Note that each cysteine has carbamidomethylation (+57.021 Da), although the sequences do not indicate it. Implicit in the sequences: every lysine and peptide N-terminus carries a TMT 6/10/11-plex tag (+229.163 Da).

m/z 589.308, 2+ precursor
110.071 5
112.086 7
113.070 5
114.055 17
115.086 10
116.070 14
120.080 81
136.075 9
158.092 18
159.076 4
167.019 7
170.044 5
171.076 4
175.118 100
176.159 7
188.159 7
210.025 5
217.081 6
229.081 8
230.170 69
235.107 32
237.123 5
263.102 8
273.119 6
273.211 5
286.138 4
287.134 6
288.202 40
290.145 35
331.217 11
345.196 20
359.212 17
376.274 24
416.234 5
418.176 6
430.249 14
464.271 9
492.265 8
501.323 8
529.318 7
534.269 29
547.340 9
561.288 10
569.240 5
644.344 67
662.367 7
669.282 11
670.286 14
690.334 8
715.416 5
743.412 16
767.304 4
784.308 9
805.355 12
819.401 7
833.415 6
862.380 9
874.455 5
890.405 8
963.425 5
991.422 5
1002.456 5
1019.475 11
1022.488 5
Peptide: EGLDVMER - 0.99
Modified residues: only the fixed ones; Calculated monoisotopic mass: 1176.6012 Da; Bonds covered: 7 of 7; Protein match: E3 ubiquitin-protein ligase MARCHF5 (MARCHF5, Q9NX47); Position in protein: 129-136; Organism: Homo sapiens; Residues the ladder does not order: none
Peak assignments: 175.118 [y(1)] | 230.170 [cleaved tag] | 644.344 [b(4)] | 534.269 [y(4)] | 158.092 [y(1)-NH3] | 359.212 [b(1)] | 743.412 [b(5)] | 331.217 [a(1)] | 501.323 [a(3)] | 529.318 [b(3)] | 819.401 [y(7)] | 112.086 [R-NH3 immonium] | 418.176 [y(3)-NH3] | 287.134 [y(2)-NH3] | 416.234 [b(2)] | 874.455 [b(6)] | 715.416 [a(5)] | 286.138 [internal-GLD]

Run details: The sample material stems from Homo sapiens. Recorded for this sample: strain: MIA PaCa-2; material: cells. Digestion enzyme: trypsin. Source instrument: Q Exactive.